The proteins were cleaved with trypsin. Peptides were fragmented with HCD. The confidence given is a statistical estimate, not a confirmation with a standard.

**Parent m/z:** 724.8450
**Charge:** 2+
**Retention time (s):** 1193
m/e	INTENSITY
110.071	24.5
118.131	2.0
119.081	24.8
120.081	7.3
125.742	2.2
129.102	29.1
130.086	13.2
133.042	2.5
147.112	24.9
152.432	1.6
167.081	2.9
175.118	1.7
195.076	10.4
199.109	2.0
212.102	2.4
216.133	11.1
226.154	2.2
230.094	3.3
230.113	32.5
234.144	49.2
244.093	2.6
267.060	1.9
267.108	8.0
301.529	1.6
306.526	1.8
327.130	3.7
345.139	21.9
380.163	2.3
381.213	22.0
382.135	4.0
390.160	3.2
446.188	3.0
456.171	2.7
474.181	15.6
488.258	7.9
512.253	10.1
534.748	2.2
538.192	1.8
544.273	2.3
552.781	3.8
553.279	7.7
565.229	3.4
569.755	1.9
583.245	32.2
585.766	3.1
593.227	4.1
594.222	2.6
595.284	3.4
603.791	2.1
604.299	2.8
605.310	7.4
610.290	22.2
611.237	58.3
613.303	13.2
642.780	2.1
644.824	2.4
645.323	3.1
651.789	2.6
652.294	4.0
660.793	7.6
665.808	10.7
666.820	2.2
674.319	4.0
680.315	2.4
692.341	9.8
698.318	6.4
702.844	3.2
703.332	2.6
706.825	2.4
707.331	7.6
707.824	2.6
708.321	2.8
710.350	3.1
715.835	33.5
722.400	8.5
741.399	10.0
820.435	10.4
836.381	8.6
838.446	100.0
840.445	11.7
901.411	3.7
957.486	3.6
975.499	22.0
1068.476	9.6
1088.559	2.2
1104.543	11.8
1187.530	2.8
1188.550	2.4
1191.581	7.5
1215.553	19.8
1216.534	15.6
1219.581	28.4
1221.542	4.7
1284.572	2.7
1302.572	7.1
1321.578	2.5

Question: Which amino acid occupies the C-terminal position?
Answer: Lysine (K)

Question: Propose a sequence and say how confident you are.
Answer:
#1 TQDEHPKTMFSK	almost certain, 99%

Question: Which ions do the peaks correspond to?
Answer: 110.071 Imm-H, 120.081 Imm-F, 129.102 y(1)-H2O+, 130.086 y(1)-NH3+, 147.112 y(1)+, 212.102 b(2)-H2O+, 216.133 y(2)-H2O+, 226.154 PK internal, 230.113 b(2)+, 234.144 y(2)+, 244.093 QD internal, 267.108 EH internal, 327.130 b(3)-H2O+, 345.139 b(3)+, 380.163 TMF internal, 381.213 y(3)+, 382.135 DEH internal, 446.188 a(4)+, 456.171 b(4)-H2O+, 474.181 b(4)+, 488.258 y(8)++, 512.253 y(4)+, 534.748 b(9)++, 544.273 y(9)-NH3++, 552.781 y(9)++, 583.245 a(5)+, 593.227 b(5)-H2O+, 594.222 b(5)-NH3+, 595.284 y(5)-H2O+, 605.310 PKTMF internal, 610.290 y(10)++, 611.237 b(5)+, 613.303 y(5)+, 642.780 b(11)-H2O++, 651.789 b(11)++, 652.294 b(11)++ isotope, 665.808 y(11)-NH3++, 674.319 y(11)++, 692.341 PKTMFS internal, 715.835 precursor-H2O++, 741.399 y(6)+, 820.435 y(7)-H2O+, 836.381 b(7)+, 838.446 y(7)+, 957.486 y(8)-H2O+, 975.499 y(8)+, 1068.476 b(9)+, 1104.543 y(9)+, 1215.553 b(10)+, 1219.581 y(10)+, 1284.572 b(11)-H2O+, 1302.572 b(11)+

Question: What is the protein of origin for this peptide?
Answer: Set1/Ash2 histone methyltransferase complex subunit ASH2 (ASH2L, Q9UBL3), residues 182 to 193.

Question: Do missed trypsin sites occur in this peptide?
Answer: 1: after K7.